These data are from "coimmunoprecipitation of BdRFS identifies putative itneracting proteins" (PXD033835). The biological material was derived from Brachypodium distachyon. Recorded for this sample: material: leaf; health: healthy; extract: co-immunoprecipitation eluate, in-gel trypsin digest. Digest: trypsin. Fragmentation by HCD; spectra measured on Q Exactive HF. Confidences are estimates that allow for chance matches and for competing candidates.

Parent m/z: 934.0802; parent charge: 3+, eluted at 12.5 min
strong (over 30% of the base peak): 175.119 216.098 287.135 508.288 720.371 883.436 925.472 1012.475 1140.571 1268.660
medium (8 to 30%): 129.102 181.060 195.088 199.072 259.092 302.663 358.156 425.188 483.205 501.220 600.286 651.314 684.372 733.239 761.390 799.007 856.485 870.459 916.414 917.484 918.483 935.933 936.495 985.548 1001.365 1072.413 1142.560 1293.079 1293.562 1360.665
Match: SQAETGEIKGHYLNAT[Formyl]AGTC[Carbamidomethyl]EEM[Oxidation]MK
Estimated confidence: unlikely, 20%
Other possibilities: SQAETGEIKGHYLNAT[Formyl]AGTC[Carbamidomethyl]EEMM[Oxidation]K, unlikely, 15%
The site of the modification is ambiguous.
Observed mass: 2799.219 Da
What each peak is for the leading candidate:
ion	m/z
y3	425.19
y8	1001.37
y9	1072.41
y23^2+	1293.08
b2	216.10
b3	287.14
b12^2+	651.31
y1-H2O	129.10
b2-NH3	199.07